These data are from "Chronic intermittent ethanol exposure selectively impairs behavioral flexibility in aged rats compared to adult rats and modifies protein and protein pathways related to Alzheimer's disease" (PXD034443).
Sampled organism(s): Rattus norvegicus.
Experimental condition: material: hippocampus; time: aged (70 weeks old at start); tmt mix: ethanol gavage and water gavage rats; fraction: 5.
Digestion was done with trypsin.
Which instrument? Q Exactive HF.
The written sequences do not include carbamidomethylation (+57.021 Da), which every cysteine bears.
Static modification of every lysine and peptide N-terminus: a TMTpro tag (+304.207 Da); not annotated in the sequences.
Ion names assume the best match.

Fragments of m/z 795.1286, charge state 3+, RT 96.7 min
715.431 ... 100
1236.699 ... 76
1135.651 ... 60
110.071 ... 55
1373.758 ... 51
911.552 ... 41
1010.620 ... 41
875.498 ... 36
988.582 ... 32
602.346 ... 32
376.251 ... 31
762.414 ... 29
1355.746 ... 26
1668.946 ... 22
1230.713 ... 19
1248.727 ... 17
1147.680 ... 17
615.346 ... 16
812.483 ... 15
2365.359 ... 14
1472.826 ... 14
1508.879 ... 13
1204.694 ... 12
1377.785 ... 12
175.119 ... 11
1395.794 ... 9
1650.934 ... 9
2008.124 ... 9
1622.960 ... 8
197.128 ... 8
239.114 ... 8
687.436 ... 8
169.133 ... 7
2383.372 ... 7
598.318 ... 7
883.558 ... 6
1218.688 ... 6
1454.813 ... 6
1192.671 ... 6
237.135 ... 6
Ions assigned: y1+ +R (175.119), y5+ (615.346), y6+ +F (762.414), y7+ +L (875.498), y8+ +L (988.582), y9+ +F (1135.651), y10+ +T (1236.699), y11+ +H (1373.758), y12+ +V (1472.826), y14+ +PV (1668.946), y17+ +PEL (2008.124), b1+ +A (376.251), b3+ +PE (602.346), b4+ +L (715.431), b5+ +P (812.483), b6+ +V (911.552), b7+ +V (1010.620), b8+ +H (1147.680), b9+ +T (1248.727), b10+ +F (1395.794), b11+ +L (1508.879), y5-NH3+ (598.318), y10-H2O+ (1218.688), y11-H2O+ (1355.746), y12-H2O+ (1454.813), y14-H2O+ (1650.934), b9-H2O+ (1230.713), b10-H2O+ (1377.785), a4+ (687.436), a6+ (883.558), prec+ (2383.372), int(PV-CO) (169.133), int(PV) (197.128), int(VH) (237.135), int(HT) (239.114), H immonium (110.071)
Suggested sequence: APELPVVHTFLLFPTIER (high, 99%)
PTMs: only the fixed ones | Elemental formula: C108[13C]7H180N24[15N]2O28 | Precursor mass error: +0.2 ppm | Matched intensity: 95% | Bond coverage: 13 of 17 | Observed mass: 2382.364 Da